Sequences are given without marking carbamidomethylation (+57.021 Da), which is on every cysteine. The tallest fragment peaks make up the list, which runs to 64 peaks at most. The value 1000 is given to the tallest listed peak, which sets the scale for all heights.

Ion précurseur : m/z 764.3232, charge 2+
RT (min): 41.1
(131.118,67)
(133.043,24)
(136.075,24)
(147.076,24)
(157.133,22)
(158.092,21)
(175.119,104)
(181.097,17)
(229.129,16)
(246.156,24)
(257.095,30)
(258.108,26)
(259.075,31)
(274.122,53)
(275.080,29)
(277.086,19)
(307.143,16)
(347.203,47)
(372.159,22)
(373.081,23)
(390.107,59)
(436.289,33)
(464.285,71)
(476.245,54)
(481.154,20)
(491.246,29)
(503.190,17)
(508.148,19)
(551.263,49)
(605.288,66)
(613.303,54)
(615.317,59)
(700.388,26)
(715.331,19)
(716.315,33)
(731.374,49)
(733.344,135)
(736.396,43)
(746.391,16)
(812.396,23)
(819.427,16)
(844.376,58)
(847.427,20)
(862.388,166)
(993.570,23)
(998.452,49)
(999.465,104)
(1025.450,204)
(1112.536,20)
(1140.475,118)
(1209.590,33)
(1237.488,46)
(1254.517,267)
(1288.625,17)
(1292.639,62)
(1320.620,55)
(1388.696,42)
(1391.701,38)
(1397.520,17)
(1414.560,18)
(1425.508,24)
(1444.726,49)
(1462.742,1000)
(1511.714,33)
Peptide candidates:
- LCNDYEQEETAR, probability 99%
Chemical formula: C61H94N18O26S; Calculated monoisotopic mass: 1526.6307 Da; Precursor error: +0.7 ppm; Intensity explained: 40%; Measured neutral mass: 1526.632 Da; Residues the ladder does not order: none
Fragment annotation:
* 1254.52 = y10
* 1025.45 = y8
* 862.39 = y7
* 733.34 = y6
* 1140.48 = y9
* 175.12 = y1
* 605.29 = y5
* 390.11 = int. CND
* 844.38 = y7-H2O
* 476.25 = y4
* 274.12 = b2
* 347.20 = y3
* 1237.49 = y10-NH3
* 716.32 = y6-NH3
* 133.04 = immonium C(cam)
* 136.08 = immonium Y
* 246.16 = y2
* 158.09 = y1-NH3
* 715.33 = y6-H2O
* 1414.56 = y11
* 503.19 = b4
* 1397.52 = y11-NH3
* 229.13 = y2-NH3

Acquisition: Sample conditions: organism: Cuerna striata; material: spermatostyles (pooled from several males); extract: SDS-PAGE gel slice, in-gel tryptic digest; fraction: gel slice 3. Protein cleavage by trypsin. Spectra from Orbitrap Fusion Lumos.